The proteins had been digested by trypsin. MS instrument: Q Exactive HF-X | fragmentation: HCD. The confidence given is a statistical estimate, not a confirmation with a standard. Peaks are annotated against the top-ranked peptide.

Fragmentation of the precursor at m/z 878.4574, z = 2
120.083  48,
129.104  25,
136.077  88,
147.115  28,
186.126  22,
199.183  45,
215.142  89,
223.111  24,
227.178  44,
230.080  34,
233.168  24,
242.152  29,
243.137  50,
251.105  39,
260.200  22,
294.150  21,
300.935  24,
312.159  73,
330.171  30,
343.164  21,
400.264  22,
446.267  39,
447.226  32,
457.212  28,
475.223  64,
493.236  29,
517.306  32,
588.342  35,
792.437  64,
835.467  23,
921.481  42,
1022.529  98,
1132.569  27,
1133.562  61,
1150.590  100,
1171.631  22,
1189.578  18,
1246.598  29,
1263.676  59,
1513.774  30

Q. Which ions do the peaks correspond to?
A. 120.08 imm. F, 129.10 y1-H2O, 136.08 imm. Y, 147.12 y1, 215.14 a2, 223.11 int. SY-CO, 242.15 int. IQ, 243.14 b2, 251.11 int. SY, 260.20 y2, 312.16 b3-H2O, 330.17 b3, 446.27 y4, 475.22 b4-H2O, 493.24 b4, 517.31 y5, 588.34 y6, 792.44 y8, 921.48 y9, 1022.53 y10, 1132.57 y11-H2O, 1133.56 y11-NH3, 1150.59 y11, 1263.68 y12, 1513.77 y14

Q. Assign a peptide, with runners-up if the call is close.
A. EISYIQTEGFAAGELK (confidence 99%)